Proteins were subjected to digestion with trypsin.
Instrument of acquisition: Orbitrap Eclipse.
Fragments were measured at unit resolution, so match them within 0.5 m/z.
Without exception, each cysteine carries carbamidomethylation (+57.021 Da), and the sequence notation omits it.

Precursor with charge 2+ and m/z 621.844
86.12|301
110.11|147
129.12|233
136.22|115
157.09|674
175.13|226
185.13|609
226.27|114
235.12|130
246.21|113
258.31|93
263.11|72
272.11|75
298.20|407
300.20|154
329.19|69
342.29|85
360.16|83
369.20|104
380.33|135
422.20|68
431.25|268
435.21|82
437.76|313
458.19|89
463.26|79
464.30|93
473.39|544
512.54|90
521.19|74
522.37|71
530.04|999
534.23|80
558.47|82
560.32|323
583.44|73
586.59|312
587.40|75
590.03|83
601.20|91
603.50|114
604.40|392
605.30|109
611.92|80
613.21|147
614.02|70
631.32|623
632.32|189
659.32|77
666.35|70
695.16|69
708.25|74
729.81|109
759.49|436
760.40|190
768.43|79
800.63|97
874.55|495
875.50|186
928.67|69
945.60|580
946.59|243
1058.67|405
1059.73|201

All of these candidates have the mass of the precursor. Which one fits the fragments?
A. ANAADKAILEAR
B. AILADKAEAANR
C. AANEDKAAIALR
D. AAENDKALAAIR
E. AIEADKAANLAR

It's B: AILADKAEAANR.

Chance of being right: 99%
Labelled peaks:
175.13	y1
360.16	y3
431.25	y4
560.32	y5
631.32	y6
759.49	y7
380.33	y7(2+)
874.55	y8
437.76	y8(2+)
945.60	y9
473.39	y9(2+)
1058.67	y10
530.04	y10(2+)
586.59	y11(2+)
185.13	b2
298.20	b3
369.20	b4
272.11	y2-17
464.30	y9-18(2+)
666.35	b7-17
157.09	a2 or y1-18
342.29	y3-18 or b7(2+)
86.12	L/I immonium
632.32	y6 13C
760.40	y7 13C
875.50	y8 13C
946.59	y9 13C
1059.73	y10 13C